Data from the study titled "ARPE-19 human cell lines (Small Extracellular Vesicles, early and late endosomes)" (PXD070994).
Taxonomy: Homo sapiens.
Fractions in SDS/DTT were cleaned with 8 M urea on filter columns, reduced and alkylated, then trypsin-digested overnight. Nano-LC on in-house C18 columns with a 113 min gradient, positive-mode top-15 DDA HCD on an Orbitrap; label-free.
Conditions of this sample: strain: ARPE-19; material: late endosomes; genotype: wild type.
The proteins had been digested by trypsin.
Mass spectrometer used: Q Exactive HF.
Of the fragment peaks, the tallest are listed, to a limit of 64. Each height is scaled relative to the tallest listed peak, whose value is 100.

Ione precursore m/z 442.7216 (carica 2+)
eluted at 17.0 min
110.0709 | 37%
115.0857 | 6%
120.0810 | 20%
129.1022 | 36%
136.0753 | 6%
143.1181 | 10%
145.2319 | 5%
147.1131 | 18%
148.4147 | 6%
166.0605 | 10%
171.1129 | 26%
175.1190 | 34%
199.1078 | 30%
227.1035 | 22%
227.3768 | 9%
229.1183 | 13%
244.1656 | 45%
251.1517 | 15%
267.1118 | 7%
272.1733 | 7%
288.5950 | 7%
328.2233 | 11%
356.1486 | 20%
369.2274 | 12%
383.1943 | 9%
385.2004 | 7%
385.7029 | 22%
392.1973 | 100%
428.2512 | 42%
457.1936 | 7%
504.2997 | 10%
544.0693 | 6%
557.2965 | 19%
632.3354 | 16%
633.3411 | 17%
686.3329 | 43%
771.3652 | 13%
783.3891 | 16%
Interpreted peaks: y1+ = 147.1131, y2+ = 244.1656, y4+ = 428.2512, y5+ = 557.2965, y6+ = 686.3329, y7+ = 783.3891, y7++ = 392.1973, b2+ = 199.1078, b4+ = 457.1936, y1-H2O+ = 129.1022, y7-H2O++ = 383.1943, a2+ = 171.1129, int. PE = 227.1035, int. PEE = 356.1486
Peptide matches:
* TPEEPSPK (firm, 99%)
Modifications: none
Error: -0.1 ppm
Explained intensity: 59%
Backbone bonds with an ion: 6 of 7
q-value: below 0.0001
Protein match: GDP-fucose transporter 1 (SLC35C1, Q96A29)
Position in protein: 348-355
Protein's organism: Homo sapiens
Residues the ladder does not order: P5-S6